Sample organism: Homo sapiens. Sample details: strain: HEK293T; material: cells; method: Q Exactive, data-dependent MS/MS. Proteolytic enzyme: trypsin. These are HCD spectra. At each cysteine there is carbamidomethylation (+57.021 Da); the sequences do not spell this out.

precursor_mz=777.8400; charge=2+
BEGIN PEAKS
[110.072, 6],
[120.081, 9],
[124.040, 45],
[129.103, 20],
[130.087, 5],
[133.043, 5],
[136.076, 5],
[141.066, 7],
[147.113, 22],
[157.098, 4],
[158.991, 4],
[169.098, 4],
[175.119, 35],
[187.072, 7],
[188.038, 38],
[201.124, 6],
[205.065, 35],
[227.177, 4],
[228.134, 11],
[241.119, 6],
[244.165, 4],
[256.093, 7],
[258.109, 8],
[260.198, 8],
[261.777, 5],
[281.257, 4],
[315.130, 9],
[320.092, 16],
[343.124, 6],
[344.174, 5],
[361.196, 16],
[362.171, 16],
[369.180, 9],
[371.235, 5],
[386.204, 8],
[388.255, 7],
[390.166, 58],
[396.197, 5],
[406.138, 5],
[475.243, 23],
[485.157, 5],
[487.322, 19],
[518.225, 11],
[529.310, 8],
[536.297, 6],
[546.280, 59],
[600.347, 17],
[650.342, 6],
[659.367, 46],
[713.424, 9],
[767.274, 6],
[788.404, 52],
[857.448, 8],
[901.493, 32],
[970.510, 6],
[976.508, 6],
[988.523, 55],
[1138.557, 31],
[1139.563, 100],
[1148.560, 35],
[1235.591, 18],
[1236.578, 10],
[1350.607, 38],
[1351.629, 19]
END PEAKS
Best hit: GM[Oxidation]DSCSLEIANWR
Probability: 0.99
PTMs: oxidation on M2
Calculated monoisotopic mass: 1553.6603 Da
Mass error: +3.3 ppm
Intensity explained: 46%
Cleavages seen: 11 of 12
Species: Homo sapiens
Residues whose order the peaks leave open: G1-M2
Fragment annotation:
BEGIN PEAKS
[110.072, 6] [unknown],
[120.081, 9] [unknown],
[124.040, 45] [unknown],
[129.103, 20] [unknown],
[130.087, 5] [unknown],
[133.043, 5] [immonium C(cam)],
[136.076, 5] [unknown],
[141.066, 7] [b2-CH4SO],
[147.113, 22] [unknown],
[157.098, 4] [unknown],
[158.991, 4] [unknown],
[169.098, 4] [unknown],
[175.119, 35] [y1],
[187.072, 7] [unknown],
[188.038, 38] [unknown],
[201.124, 6] [internal-SL],
[205.065, 35] [b2],
[227.177, 4] [unknown],
[228.134, 11] [unknown],
[241.119, 6] [unknown],
[244.165, 4] [unknown],
[256.093, 7] [b3-CH4SO],
[258.109, 8] [unknown],
[260.198, 8] [unknown],
[261.777, 5] [unknown],
[281.257, 4] [unknown],
[315.130, 9] [unknown],
[320.092, 16] [b3],
[343.124, 6] [b4-CH4SO],
[344.174, 5] [y2-NH3],
[361.196, 16] [y2],
[362.171, 16] [unknown],
[369.180, 9] [unknown],
[371.235, 5] [unknown],
[386.204, 8] [unknown],
[388.255, 7] [unknown],
[390.166, 58] [unknown],
[396.197, 5] [unknown],
[406.138, 5] [unknown],
[475.243, 23] [y3],
[485.157, 5] [unknown],
[487.322, 19] [unknown],
[518.225, 11] [unknown],
[529.310, 8] [unknown],
[536.297, 6] [unknown],
[546.280, 59] [y4],
[600.347, 17] [unknown],
[650.342, 6] [unknown],
[659.367, 46] [y5],
[713.424, 9] [unknown],
[767.274, 6] [b7],
[788.404, 52] [y6],
[857.448, 8] [unknown],
[901.493, 32] [y7],
[970.510, 6] [y8-H2O],
[976.508, 6] [unknown],
[988.523, 55] [y8],
[1138.557, 31] [unknown],
[1139.563, 100] [unknown],
[1148.560, 35] [y9],
[1235.591, 18] [y10],
[1236.578, 10] [unknown],
[1350.607, 38] [y11],
[1351.629, 19] [unknown]
END PEAKS